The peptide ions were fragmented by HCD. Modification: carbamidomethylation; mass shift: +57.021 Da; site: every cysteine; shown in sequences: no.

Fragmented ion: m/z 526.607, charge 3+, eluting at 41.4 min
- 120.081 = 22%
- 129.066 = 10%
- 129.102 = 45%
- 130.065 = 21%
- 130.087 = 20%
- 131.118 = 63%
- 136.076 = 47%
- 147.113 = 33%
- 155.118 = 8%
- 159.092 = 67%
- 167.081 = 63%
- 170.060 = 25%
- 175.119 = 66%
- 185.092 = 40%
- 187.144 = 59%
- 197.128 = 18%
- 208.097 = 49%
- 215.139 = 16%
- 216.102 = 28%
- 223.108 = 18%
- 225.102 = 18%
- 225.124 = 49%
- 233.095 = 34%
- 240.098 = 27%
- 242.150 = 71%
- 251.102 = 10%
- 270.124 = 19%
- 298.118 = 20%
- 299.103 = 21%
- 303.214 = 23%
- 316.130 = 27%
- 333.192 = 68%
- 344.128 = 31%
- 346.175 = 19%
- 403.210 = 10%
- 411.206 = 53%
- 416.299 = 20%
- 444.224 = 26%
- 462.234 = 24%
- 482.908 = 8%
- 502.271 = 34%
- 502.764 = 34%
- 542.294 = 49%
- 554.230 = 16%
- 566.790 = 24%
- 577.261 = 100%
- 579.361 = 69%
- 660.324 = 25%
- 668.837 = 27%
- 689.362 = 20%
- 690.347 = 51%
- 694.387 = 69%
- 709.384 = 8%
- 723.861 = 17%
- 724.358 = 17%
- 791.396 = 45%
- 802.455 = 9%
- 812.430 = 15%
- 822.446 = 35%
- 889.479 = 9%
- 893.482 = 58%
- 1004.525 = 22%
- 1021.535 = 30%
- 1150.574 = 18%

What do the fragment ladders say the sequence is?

The 3+ precursor at m/z 526.607 corresponds to a neutral mass of 1576.799 Da.

The y series goes from the C-terminus, and its starting value is water plus a proton (19.018):
y1 175.119: +156.101 = R
y2 303.214: +128.095 = K
y3 416.299: +113.085 = L/I
y4 579.361: +163.062 = Y
y5 694.387: +115.026 = D
y6 822.446: +128.059 = Q
y7 893.482: +71.036 = A
y8 1021.535: +128.053 = Q
y9 1150.574: +129.039 = E
Taking the last y ion from MH+ leaves 427.23 = a gap (residues unknown)

That gives [427.23 Da]EQAQDYLKR; these steps do not settle the rest. I and L are not distinguished.

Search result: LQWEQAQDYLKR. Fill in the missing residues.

427.23: LQW, 427.222 by calculation
The peptide's calculated mass is 1576.800 Da.

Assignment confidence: confident
Peak labels: 136.076 (Y immonium), 159.092 (W immonium), 175.119 (y1), 225.124 (b2-NH3), 242.150 (b2), 298.118 (int. WE-H2O), 303.214 (y2), 316.130 (int. WE), 403.210 (y6-NH3++), 411.206 (b3-NH3), 416.299 (y3), 502.271 (y8-H2O++), 502.764 (y8-NH3++), 566.790 (y9-H2O++), 579.361 (y4), 660.324 (y10-NH3++), 668.837 (y10++), 694.387 (y5), 723.861 (y11-H2O++), 724.358 (y11-NH3++), 822.446 (y6), 893.482 (y7), 1021.535 (y8), 1150.574 (y9)